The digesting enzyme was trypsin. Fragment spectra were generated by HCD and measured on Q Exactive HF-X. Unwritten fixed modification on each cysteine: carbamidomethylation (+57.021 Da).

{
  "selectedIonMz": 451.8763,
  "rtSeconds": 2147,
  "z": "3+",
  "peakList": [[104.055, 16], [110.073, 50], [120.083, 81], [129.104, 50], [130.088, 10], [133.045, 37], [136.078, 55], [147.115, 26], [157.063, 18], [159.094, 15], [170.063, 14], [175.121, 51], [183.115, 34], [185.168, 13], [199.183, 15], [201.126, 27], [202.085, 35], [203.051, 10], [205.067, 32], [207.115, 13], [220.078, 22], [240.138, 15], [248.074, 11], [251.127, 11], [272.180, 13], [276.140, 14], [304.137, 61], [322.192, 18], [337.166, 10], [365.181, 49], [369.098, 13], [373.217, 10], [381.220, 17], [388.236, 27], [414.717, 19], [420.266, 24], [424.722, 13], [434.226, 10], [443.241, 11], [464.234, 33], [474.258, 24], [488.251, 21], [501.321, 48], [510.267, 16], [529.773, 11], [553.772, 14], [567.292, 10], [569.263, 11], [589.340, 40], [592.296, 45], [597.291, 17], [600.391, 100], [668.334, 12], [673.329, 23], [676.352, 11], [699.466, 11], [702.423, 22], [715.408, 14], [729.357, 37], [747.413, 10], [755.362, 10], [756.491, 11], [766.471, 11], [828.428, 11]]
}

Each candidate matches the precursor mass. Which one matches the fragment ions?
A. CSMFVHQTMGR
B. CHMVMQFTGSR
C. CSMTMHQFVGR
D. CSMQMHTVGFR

Choose A, CSMFVHQTMGR.

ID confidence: highly likely, 90%
Fragment assignments: 104.055 M immonium, 110.073 H immonium, 120.083 F immonium, 133.045 a1+, 175.121 y1+, 220.078 a2+, 248.074 b2+, 365.181 y6++, 414.717 y7++, 464.234 y4+, 488.251 y8++, 553.772 y9++, 592.296 y5+, 597.291 y10++, 729.357 y6+, 828.428 y7+
Probable second peptide in the scan: M(ox)GVVLAAAR [z=2] - 205.067 b2+, 304.137 b3+, 388.236 y4+, 501.321 y5+, 600.391 y6+, 699.466 y7+